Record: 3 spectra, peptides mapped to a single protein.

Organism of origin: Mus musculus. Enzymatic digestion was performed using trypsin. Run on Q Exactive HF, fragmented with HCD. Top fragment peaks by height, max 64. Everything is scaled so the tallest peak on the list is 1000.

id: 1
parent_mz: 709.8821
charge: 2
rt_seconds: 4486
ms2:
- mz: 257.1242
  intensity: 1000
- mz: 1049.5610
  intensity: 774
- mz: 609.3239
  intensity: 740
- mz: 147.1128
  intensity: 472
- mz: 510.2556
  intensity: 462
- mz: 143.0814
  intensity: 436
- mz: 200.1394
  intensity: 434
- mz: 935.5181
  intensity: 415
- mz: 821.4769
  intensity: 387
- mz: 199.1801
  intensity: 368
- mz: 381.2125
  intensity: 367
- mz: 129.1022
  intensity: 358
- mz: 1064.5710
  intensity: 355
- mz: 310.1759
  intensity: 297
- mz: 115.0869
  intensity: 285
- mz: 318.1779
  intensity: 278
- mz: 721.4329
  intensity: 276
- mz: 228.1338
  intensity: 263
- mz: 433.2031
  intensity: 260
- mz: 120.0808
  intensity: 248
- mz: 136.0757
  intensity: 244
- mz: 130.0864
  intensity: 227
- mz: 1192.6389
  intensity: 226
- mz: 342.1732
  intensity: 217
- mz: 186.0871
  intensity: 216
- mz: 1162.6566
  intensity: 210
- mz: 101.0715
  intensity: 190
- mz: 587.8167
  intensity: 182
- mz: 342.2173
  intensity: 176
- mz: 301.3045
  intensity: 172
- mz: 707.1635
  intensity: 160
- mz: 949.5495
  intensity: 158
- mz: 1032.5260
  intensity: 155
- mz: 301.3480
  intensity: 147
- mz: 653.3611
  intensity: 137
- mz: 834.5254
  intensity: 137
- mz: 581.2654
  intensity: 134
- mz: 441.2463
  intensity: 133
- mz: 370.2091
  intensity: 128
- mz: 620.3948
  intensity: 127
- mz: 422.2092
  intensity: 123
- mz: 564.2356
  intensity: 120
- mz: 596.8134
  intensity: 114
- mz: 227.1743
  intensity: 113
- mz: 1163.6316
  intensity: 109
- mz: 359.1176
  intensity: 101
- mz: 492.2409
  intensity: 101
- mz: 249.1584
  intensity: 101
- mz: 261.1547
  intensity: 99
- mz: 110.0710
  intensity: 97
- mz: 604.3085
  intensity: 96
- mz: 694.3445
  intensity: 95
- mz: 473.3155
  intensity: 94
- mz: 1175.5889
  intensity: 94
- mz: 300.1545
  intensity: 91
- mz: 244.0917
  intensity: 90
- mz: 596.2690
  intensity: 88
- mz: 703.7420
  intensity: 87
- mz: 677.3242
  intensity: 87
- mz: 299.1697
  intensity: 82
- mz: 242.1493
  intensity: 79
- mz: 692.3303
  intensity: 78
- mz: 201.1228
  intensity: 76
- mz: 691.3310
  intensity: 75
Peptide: AANLNNLVVEAYK (almost certain)
Assigned peaks: 115.0869 (a(2)+), 129.1022 (y(1)-H2O+), 130.0864 (y(1)-NH3+), 136.0757 (Y immonium), 143.0814 (b(2)+), 147.1128 (y(1)+), 186.0871 (internal AN), 200.1394 (internal NL-CO), 228.1338 (internal NL), 257.1242 (b(3)+), 299.1697 (internal ANL), 300.1545 (internal VEA), 310.1759 (y(2)+), 370.2091 (b(4)+), 381.2125 (y(3)+), 441.2463 (internal NNLV), 492.2409 (y(4)-H2O+), 510.2556 (y(4)+), 581.2654 (b(6)-NH3+), 609.3239 (y(5)+), 694.3445 (b(7)-NH3+), 821.4769 (y(7)+), 935.5181 (y(8)+), 1032.5260 (y(9)-NH3+), 1049.5610 (y(9)+), 1162.6566 (y(10)+)

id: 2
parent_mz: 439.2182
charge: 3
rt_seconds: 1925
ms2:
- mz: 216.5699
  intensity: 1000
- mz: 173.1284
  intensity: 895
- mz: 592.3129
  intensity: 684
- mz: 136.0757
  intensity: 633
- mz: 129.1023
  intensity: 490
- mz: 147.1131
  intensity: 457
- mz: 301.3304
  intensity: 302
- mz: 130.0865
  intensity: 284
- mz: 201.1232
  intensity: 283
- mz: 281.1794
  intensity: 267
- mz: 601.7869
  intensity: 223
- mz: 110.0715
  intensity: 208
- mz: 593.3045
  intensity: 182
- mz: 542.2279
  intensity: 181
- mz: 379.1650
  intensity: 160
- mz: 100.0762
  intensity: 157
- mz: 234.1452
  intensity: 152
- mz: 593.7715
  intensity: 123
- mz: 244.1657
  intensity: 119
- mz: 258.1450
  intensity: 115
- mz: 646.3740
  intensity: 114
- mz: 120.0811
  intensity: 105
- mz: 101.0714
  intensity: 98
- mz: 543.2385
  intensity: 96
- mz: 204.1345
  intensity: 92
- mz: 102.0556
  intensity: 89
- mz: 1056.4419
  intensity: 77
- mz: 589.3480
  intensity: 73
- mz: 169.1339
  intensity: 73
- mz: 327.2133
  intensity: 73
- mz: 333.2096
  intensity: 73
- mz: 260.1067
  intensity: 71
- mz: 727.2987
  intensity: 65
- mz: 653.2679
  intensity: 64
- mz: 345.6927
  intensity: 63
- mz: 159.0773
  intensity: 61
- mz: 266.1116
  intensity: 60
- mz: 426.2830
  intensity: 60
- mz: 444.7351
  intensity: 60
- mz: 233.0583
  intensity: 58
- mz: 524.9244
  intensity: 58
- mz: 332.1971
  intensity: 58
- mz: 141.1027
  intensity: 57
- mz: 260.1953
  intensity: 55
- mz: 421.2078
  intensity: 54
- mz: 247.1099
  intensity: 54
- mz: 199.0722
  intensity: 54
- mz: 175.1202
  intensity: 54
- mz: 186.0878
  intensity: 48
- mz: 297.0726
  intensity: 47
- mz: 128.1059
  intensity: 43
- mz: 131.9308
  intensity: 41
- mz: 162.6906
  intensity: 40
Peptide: LGRVYGQYCEK (almost certain)
Assigned peaks: 101.0714 (Q immonium), 102.0556 (E immonium), 129.1023 (y(1)-H2O+), 130.0865 (y(1)-NH3+), 136.0757 (Y immonium), 147.1131 (y(1)+), 258.1450 (y(2)-H2O+), 327.2133 (b(3)+), 379.1650 (y(3)+), 426.2830 (b(4)+), 542.2279 (y(4)+), 589.3480 (b(5)+), 601.7869 (y(10)++), 646.3740 (b(6)+), 653.2679 (y(5)-NH3+)

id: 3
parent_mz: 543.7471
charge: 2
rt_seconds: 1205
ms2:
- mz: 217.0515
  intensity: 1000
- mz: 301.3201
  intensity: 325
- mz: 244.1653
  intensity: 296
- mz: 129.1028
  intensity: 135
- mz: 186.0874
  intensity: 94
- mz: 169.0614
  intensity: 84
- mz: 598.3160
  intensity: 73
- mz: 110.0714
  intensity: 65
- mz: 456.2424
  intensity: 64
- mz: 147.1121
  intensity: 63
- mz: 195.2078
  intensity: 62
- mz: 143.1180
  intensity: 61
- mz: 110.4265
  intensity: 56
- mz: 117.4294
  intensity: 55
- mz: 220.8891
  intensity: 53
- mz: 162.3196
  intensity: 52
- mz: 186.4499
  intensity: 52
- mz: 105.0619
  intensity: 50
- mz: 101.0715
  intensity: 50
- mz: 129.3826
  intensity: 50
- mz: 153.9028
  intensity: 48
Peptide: GQCAEAAPDPK (almost certain)
Assigned peaks: 101.0715 (Q immonium), 129.1028 (y(1)-H2O+), 147.1121 (y(1)+), 169.0614 (b(2)-NH3+), 186.0874 (b(2)+), 244.1653 (y(2)+), 456.2424 (y(4)+), 598.3160 (y(6)+)

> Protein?
Integrin beta-8 (Itgb8, Q0VBD0).

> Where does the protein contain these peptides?
AANLNNLVVEAYK (370-382), GQCAEAAPDPK (479-489), LGRVYGQYCEK (537-547).

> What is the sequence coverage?
35/767 residues (5%).